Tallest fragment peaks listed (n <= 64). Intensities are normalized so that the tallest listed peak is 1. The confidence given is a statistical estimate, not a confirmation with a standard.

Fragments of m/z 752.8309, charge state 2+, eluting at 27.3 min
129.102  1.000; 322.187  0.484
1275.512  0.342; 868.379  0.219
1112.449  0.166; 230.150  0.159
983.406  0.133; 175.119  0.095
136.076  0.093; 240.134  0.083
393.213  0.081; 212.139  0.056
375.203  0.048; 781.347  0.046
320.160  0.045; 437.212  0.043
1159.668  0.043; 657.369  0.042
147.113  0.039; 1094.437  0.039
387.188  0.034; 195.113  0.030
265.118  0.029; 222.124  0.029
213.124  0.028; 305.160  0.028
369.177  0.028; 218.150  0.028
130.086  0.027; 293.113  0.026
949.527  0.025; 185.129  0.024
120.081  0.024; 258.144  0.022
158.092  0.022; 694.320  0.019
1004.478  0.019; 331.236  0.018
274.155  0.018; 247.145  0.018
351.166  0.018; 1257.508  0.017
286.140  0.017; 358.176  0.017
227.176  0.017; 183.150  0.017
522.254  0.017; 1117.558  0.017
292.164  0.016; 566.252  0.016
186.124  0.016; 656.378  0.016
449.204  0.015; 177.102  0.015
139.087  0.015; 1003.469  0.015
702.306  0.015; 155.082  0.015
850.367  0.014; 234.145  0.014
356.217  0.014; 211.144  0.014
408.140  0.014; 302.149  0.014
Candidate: TKYEDSSQEDFR
Confidence: confident
Lower-ranked matches: -
Mods: none; Elemental formula: C63H93N17O26; Cleavages seen: 11 of 11; Source protein: Uncharacterized protein (TDE_0443, Q73QK0); Protein positions: 169-180; Protein's organism: Treponema denticola; Precursor neutral mass: 1503.647 Da
Interpreted peaks:
129.102  1.000 ?; 322.187  0.484 y2
1275.512  0.342 y10; 868.379  0.219 y7
1112.449  0.166 y9; 230.150  0.159 b2
983.406  0.133 y8; 175.119  0.095 y1
136.076  0.093 imm Y; 240.134  0.083 ?
393.213  0.081 b3; 212.139  0.056 b2-H2O
375.203  0.048 b3-H2O; 781.347  0.046 y6
320.160  0.045 ?; 437.212  0.043 y3
1159.668  0.043 ?; 657.369  0.042 ?
147.113  0.039 ?; 1094.437  0.039 y9-H2O
387.188  0.034 ?; 195.113  0.030 ?
265.118  0.029 int YE-CO; 222.124  0.029 ?
213.124  0.028 b2-NH3; 305.160  0.028 y2-NH3
369.177  0.028 ?; 218.150  0.028 ?
130.086  0.027 ?; 293.113  0.026 int YE
949.527  0.025 ?; 185.129  0.024 ?
120.081  0.024 imm F; 258.144  0.022 ?
158.092  0.022 y1-NH3; 694.320  0.019 y5
1004.478  0.019 ?; 331.236  0.018 ?
274.155  0.018 ?; 247.145  0.018 ?
351.166  0.018 ?; 1257.508  0.017 y10-H2O
286.140  0.017 ?; 358.176  0.017 ?
227.176  0.017 ?; 183.150  0.017 ?
522.254  0.017 b4; 1117.558  0.017 ?
292.164  0.016 int KY; 566.252  0.016 y4
186.124  0.016 ?; 656.378  0.016 ?
449.204  0.015 ?; 177.102  0.015 ?
139.087  0.015 ?; 1003.469  0.015 ?
702.306  0.015 y11++; 155.082  0.015 ?
850.367  0.014 y7-H2O; 234.145  0.014 ?
356.217  0.014 ?; 211.144  0.014 ?
408.140  0.014 int YED; 302.149  0.014 ?

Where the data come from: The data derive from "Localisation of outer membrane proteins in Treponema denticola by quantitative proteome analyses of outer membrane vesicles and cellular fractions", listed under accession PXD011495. This sample is of Treponema denticola ATCC 35405 origin. Conditions of this sample: strain: ATCC 35405. Peptides were generated by digestion with trypsin. Note that the instrument was Q Exactive.